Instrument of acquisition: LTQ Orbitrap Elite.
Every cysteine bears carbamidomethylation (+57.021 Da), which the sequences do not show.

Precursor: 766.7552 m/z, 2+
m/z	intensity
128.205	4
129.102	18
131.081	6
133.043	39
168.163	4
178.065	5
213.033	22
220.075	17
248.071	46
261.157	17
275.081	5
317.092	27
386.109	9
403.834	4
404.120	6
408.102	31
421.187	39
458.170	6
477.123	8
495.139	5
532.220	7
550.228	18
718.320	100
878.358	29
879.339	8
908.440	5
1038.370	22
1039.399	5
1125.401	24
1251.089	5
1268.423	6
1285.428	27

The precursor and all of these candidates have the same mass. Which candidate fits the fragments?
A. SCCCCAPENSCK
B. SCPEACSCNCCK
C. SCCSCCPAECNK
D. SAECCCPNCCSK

Answer: C
Counting the matched b and y ions gives 4 for A, 2 for B, 11 for C and 0 for D.

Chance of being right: 0.99
Peak annotations: 718.320 -> y(6), 248.071 -> b(2), 421.187 -> y(3), 133.043 -> imm C(cam), 408.102 -> b(3), 878.358 -> y(7), 1285.428 -> y(10), 1125.401 -> y(9), 1038.370 -> y(8), 550.228 -> y(4), 129.102 -> y(1)-H2O, 220.075 -> a(2), 261.157 -> y(2), 386.109 -> ECN-H2O internal, 477.123 -> b(4)-H2O, 532.220 -> y(4)-H2O, 458.170 -> CPAE internal, 404.120 -> ECN internal, 1268.423 -> y(10)-NH3, 275.081 -> CN internal, 495.139 -> b(4)